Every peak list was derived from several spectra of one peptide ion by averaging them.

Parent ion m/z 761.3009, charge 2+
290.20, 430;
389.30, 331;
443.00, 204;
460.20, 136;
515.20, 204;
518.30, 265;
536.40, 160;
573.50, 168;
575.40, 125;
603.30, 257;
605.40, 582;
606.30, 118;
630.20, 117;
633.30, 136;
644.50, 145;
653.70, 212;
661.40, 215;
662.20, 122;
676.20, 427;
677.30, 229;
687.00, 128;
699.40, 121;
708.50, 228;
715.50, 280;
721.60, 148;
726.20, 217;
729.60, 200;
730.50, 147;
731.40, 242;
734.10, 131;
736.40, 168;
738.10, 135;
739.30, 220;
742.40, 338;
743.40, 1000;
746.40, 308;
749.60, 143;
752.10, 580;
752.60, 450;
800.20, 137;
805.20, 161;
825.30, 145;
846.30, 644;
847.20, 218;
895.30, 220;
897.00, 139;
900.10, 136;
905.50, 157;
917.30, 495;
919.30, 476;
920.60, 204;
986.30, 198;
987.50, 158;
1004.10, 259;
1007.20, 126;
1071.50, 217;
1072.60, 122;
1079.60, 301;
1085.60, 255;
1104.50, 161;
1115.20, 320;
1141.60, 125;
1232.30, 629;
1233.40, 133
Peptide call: C[Pyro-carbamidomethyl]IDAC[Carbamidomethyl]NEASEVDR
Probability: 0.99
Share of listed intensity explained: 44%
Cleavages seen: 9 of 12
Residues whose order the peaks leave open: C1-I2, D3-A4, D12-R13
Explained peaks: 290.20 = y2, 389.30 = y3, 443.00 = b4, 460.20 = y8++, 518.30 = y4, 603.30 = b5, 605.40 = y5, 606.30 = y5 isotope, 633.30 = y11++, 676.20 = y6, 677.30 = y6 isotope, 699.40 = b6-H2O, 752.10 = prec-H2O++, 805.20 = y7, 846.30 = b7, 847.20 = b7 isotope, 917.30 = b8, 919.30 = y8, 986.30 = b9-H2O, 1079.60 = y9, 1232.30 = b11, 1233.40 = b11 isotope

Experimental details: Sample origin: Schizosaccharomyces pombe. The data were collected using CID fragmentation. The fragment scans are low resolution (about ±0.5 m/z).